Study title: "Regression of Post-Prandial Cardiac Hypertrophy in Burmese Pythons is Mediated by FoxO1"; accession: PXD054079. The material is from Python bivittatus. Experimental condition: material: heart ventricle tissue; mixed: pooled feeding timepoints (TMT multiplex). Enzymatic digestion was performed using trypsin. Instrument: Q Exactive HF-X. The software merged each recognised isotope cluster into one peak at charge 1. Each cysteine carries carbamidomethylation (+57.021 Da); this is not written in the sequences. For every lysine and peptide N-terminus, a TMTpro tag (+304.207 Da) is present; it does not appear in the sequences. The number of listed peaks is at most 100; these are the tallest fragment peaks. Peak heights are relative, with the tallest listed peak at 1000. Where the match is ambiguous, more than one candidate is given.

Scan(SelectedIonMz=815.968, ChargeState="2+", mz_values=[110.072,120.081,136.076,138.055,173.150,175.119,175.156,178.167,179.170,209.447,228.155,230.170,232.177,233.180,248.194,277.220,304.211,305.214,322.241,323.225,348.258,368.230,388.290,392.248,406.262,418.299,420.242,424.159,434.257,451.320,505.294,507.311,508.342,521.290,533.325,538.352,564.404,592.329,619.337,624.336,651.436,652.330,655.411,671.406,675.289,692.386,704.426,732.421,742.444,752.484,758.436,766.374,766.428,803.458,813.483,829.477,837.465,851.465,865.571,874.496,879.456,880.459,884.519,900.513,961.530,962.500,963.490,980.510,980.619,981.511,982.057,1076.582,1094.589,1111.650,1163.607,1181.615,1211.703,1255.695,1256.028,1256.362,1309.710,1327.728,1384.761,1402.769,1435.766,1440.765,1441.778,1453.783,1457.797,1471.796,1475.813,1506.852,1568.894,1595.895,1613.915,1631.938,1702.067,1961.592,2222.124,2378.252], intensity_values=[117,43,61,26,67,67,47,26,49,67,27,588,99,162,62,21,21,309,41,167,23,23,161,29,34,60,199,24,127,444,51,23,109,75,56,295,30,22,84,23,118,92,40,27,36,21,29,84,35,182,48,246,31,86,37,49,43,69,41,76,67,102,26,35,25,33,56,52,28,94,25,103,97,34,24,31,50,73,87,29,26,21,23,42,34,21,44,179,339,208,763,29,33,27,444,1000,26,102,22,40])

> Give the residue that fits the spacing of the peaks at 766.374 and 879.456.
The residue matching the gap of 113.082 is leucine or isoleucine (L/I), residue mass 113.084.

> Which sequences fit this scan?
#1 DTMNITISK [0.99]

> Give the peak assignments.
y1: 451.320
y2: 538.352
y3: 651.436
y4: 752.484
y5: 865.571
y8: 1211.703
b1: 420.242
b2: 521.290
b3: 652.330
b4: 766.374
b5: 879.456
b6: 980.510
y4-NH3++: 368.230
b6-H2O: 962.500
a1: 392.248
a3: 624.336
a5: 851.465
whole tag: 305.214

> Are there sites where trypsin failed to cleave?
Zero.

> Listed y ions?
y1, y2, y3, y4, y5 and y8.

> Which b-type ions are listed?
b1, b2, b3, b4, b5 and b6.

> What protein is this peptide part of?
Vacuolar protein sorting-associated protein 13C (VPS13C, A0A9F5N3C1), residues 1880 to 1888.